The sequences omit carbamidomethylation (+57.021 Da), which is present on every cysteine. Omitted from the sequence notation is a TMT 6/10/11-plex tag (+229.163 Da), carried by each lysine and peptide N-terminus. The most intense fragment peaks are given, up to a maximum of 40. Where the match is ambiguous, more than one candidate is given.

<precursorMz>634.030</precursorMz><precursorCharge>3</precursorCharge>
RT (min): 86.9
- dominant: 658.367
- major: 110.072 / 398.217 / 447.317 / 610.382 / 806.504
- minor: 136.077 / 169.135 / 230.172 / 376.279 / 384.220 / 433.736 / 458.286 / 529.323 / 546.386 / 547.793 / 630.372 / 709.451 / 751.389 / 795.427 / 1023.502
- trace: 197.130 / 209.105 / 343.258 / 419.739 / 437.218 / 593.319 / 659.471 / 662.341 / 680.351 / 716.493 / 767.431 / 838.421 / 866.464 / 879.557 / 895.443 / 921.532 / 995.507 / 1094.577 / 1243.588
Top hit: IDAEHALDPVYAK
Probability: 0.99
Other candidates: none
Modifications: only the fixed ones
Chemical formula: C81[13C]8H140N18[15N]2O25
Bonds covered: 12 of 12
Protein: Protein RecA (recA, B8G068)
Position in protein: 94-106
Termini: one end was not made by the enzyme
Explained peaks: {"376.279": "y1", "447.317": "y2", "610.382": "y3", "709.451": "y4", "806.504": "y5", "921.532": "y6", "343.258": "b1", "458.286": "b2", "529.323": "b3", "658.367": "b4", "795.427": "b5", "398.217": "b5^2+", "866.464": "b6", "433.736": "b6^2+", "1094.577": "b8", "547.793": "b8^2+", "630.372": "a4", "767.431": "a5", "169.135": "PV-CO internal", "197.130": "PV internal", "209.105": "HA internal", "437.218": "HALD internal", "110.072": "immonium H", "136.077": "immonium Y", "230.172": "tag ion"}

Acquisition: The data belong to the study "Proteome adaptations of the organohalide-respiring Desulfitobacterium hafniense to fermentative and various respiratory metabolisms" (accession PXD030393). Taxon: Desulfitobacterium hafniense DCB-2. Proteins were proteolysed with trypsin. Acquisition details: instrument Orbitrap Fusion Lumos, fragmentation HCD.